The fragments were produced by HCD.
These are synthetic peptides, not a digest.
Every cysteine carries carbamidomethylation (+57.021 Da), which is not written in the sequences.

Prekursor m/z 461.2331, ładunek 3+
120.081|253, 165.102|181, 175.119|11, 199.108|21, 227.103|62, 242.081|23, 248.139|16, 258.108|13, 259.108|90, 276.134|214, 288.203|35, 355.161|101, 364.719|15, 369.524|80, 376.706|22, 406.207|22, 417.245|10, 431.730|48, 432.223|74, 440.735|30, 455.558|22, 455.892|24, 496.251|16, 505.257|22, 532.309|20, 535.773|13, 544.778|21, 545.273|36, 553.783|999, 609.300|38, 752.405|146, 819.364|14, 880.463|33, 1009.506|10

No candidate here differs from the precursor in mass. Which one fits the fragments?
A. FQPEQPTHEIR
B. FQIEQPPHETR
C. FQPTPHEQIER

Choice A (FQPEQPTHEIR). The matched b and y ions number 11 for A, 3 for B and 7 for C.

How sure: 0.99
Ion assignments:
* 120.081 = F immonium
* 175.119 = y1
* 199.108 = int PT
* 227.103 = int PE
* 248.139 = a2
* 258.108 = int EQ
* 259.108 = b2-NH3
* 276.134 = b2
* 288.203 = y2
* 355.161 = int QPE
* 369.524 = y9(3+)
* 376.706 = y6(2+)
* 417.245 = y3
* 431.730 = y7-H2O(2+)
* 432.223 = y7-NH3(2+)
* 440.735 = y7(2+)
* 455.558 = parent-NH3(3+)
* 455.892 = parent-NH3(3+) 13C
* 496.251 = y8-H2O(2+)
* 505.257 = y8(2+)
* 544.778 = y9-H2O(2+)
* 545.273 = y9-NH3(2+)
* 553.783 = y9(2+)
* 609.300 = y10-NH3(2+)
* 752.405 = y6
* 880.463 = y7
* 1009.506 = y8